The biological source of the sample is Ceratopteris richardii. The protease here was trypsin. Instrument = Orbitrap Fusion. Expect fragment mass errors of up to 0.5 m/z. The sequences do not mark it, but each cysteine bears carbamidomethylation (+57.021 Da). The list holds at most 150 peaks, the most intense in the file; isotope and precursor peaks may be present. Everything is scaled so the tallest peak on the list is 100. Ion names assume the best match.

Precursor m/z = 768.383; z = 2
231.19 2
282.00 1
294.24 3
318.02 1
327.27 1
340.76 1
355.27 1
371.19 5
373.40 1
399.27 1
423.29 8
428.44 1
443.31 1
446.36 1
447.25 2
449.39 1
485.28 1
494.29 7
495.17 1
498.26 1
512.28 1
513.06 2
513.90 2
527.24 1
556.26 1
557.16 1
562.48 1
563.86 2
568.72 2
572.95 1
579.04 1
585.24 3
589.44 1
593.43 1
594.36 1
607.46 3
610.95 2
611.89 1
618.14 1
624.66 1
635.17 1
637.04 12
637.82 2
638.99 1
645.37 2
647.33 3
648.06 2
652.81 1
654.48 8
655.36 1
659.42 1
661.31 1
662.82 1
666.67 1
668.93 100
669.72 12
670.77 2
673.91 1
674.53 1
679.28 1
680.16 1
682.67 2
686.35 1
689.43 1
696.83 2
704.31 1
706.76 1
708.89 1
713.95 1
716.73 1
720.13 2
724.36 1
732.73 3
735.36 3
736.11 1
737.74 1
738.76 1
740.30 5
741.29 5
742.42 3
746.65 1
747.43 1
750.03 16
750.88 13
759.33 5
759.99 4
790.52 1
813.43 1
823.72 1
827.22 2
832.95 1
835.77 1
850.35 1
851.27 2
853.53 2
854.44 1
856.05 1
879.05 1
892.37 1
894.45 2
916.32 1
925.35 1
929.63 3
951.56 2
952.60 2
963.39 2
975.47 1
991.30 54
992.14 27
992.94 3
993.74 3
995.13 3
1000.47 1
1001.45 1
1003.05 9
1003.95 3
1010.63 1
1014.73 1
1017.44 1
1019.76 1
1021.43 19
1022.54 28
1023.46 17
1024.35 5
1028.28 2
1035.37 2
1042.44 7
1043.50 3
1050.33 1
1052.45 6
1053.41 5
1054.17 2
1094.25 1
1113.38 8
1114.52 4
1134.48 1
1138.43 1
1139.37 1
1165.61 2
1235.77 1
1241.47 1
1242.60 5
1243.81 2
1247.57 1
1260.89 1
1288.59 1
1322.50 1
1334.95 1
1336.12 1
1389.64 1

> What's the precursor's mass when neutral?
1534.751 Da, calculated as (m/z − 1.00728) × 2.

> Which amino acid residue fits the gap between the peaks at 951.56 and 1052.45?
The interval measures 100.89 and matches threonine (T), residue mass 101.05.

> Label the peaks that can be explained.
[(294.24, "y2 +FK"), (423.29, "y3 +E"), (494.29, "y4 +A"), (607.46, "y5 +I"), (735.36, "y6 +Q"), (951.56, "y8 +TD"), (1052.45, "y9 +T"), (647.33, "y11(2+) +QL"), (371.19, "b3 +[Acetyl]-AEQ"), (585.24, "b5 +LT"), (929.63, "b8 +TDQ"), (1042.44, "b9 +I"), (1113.38, "b10 +A"), (1242.60, "b11 +E"), (759.33, "parent-H2O(2+)"), (495.17, "y4 13C"), (952.60, "y8 13C"), (1043.50, "b9 13C"), (1053.41, "y9 13C"), (1114.52, "b10 13C")]

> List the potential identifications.
[Acetyl]-AEQLTTDQIAEFK
Confidence: 99%

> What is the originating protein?
Calmodulin 1 (KP509_20G013100, Q8LRL0), residues 2 to 14.

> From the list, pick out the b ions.
b3, b5, b8, b9, b10 and b11.

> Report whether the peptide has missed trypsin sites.
No, none.

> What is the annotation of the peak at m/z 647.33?
Peak m/z 647.33 -> y11(2+): the last 11 residues (QLTTDQIAEFK), charge 2+.